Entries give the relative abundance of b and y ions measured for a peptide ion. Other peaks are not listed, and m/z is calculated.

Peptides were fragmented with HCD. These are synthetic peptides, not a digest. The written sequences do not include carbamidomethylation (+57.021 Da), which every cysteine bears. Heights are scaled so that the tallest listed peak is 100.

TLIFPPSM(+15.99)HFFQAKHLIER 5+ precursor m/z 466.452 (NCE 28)
175.119/13 [y1]
215.139/53 [b2]
304.162/4 [y2]
328.223/22 [b3]
334.198/29 [y5++]
398.245/3 [y6++]
417.246/16 [y3]
430.244/6 [y10+++]
433.764/4 [y7++]
475.292/6 [b4]
475.930/4 [y11+++]
497.793/3 [y8++]
524.942/3 [y12+++]
530.330/21 [y4]
553.952/10 [y13+++]
554.622/4 [b14+++]
571.327/16 [y9++]
572.344/3 [b5]
586.303/94 [y14+++]
594.299/4 [b10++]
618.654/100 [y15+++]
644.862/12 [y10++]
667.389/29 [y5]
667.677/3 [y16+++]
713.391/10 [y11++]
786.909/3 [y12++]
795.484/6 [y6]
830.425/4 [y13++]
831.429/4 [b14++]
866.521/6 [y7]
878.951/9 [y14++]
1141.648/1 [y9]

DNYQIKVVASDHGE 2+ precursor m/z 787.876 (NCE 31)
148.060/34 [y1]
230.077/100 [b2]
342.141/55 [y3]
393.140/52 [b3]
471.238/14 [y9++]
521.199/62 [b4]
544.200/28 [y5]
615.237/62 [y6]
634.283/48 [b5]
673.341/31 [y12++]
685.839/48 [b12++]
714.305/72 [y7]
730.362/38 [y13++]
813.374/62 [y8]
861.446/34 [b7]
941.469/83 [y9]
960.515/21 [b8]
1054.553/48 [y10]
1233.611/41 [b11]

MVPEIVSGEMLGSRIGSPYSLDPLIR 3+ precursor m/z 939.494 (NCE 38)
175.119/14 [y1]
231.116/2 [b2]
288.203/2 [y2]
498.340/100 [y4]
938.011/1 [y17++]
1031.043/2 [y19++]
1073.599/2 [y9]
1074.560/7 [y20++]
1124.094/4 [y21++]
1180.636/2 [y22++]
1217.652/2 [y11]
1293.683/1 [y24++]
1330.737/1 [y12]